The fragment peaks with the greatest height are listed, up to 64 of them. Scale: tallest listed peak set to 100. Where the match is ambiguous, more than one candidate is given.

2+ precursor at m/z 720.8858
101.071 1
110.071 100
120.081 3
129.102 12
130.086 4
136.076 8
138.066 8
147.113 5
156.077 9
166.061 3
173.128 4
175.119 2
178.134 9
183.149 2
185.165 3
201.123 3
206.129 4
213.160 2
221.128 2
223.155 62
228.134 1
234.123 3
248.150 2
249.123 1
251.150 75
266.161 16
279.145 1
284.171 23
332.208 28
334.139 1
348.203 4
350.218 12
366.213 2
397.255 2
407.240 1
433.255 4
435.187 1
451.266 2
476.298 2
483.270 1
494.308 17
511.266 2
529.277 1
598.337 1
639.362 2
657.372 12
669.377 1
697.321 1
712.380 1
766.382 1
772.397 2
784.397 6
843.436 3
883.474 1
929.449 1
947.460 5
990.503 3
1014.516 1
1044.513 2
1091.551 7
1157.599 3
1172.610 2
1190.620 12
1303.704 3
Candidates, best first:
* HLVTFADYPIHK | 99%
Formula: C69H101N17O17 | Error: +0.6 ppm | Intensity explained: 89% | Backbone bonds with an ion: 11 of 11 | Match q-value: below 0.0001 | From protein: Universal stress protein (uspA, B6EGR5) | Residues: 72-83 | Observed mass: 1439.757 Da | Residues whose order the peaks leave open: none
What each peak is: 110.071 = Imm-H | 120.081 = Imm-F | 129.102 = y1-H2O | 130.086 = y1-NH3 | 136.076 = Imm-Y | 147.113 = y1 | 173.128 = internal VT-CO | 185.165 = internal LV-CO | 201.123 = internal VT | 213.160 = internal LV | 221.128 = internal TF-CO | 223.155 = a2 | 249.123 = internal TF | 251.150 = b2 | 266.161 = y2-H2O | 284.171 = y2 | 332.208 = b3-H2O | 334.139 = internal FAD | 348.203 = internal PIH | 350.218 = b3 | 397.255 = y3 | 433.255 = b4-H2O | 435.187 = internal TFAD | 451.266 = b4 | 476.298 = y4-H2O | 494.308 = y4 | 511.266 = internal YPIH | 598.337 = b5 | 657.372 = y5 | 669.377 = b6 | 766.382 = b7-H2O | 772.397 = y6 | 784.397 = b7 | 843.436 = y7 | 929.449 = b8-H2O | 947.460 = b8 | 990.503 = y8 | 1044.513 = b9 | 1091.551 = y9 | 1157.599 = b10 | 1172.610 = y10-H2O | 1190.620 = y10 | 1303.704 = y11

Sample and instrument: The sample is from Aliivibrio salmonicida LFI1238. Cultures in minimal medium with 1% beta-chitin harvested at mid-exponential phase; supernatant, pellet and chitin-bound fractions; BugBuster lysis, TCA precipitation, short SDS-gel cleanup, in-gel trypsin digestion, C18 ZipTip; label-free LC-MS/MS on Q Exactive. Sample conditions: strain: LFI1238; medium: minimal medium with 1% beta-chitin as sole carbon source; time: mid-exponential phase. Proteins were proteolysed with trypsin. The mass spectrometer used was Q Exactive, with HCD as the fragmentation method.